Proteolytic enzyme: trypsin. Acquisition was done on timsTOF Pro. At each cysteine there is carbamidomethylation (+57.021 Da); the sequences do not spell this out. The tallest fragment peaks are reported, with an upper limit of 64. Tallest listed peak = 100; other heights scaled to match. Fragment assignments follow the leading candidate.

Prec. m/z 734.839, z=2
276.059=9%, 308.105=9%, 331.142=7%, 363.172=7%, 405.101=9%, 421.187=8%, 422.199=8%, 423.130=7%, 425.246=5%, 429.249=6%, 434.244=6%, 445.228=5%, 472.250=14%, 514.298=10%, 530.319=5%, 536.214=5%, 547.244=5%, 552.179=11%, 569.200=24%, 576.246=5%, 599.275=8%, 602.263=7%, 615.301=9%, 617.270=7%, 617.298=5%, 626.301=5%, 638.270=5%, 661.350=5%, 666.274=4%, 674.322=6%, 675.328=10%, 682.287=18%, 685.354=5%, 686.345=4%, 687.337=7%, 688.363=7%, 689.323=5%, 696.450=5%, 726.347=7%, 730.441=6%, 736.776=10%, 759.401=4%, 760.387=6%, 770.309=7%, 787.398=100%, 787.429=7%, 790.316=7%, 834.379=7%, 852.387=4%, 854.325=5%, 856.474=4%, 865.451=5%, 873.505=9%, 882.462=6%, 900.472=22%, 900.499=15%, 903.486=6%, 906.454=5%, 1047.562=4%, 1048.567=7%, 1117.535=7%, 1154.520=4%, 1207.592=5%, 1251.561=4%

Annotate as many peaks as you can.
y4+ = 569.200, y5+ = 682.287, y7+ = 852.387, b6+ = 617.298, b7+ = 674.322, b8+ = 787.398, b9+ = 900.472, b10+ = 1047.562, b11+ = 1207.592, y3-NH3+ = 405.101, y4-NH3+ = 552.179, y7-H2O+ = 834.379, b6-H2O+ = 599.275, b9-H2O+ = 882.462, a8+ = 759.401, internal-FC = 308.105, internal-IFC = 421.187

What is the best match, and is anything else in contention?
VTDGPFGIIFCNE
ID confidence: 0.99

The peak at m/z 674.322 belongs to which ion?
Ion: b7+. m/z: 674.322. Corresponds to the first 7 residues (VTDGPFG), charge 1+.

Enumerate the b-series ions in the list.
b6, b7, b8, b9, b10 and b11.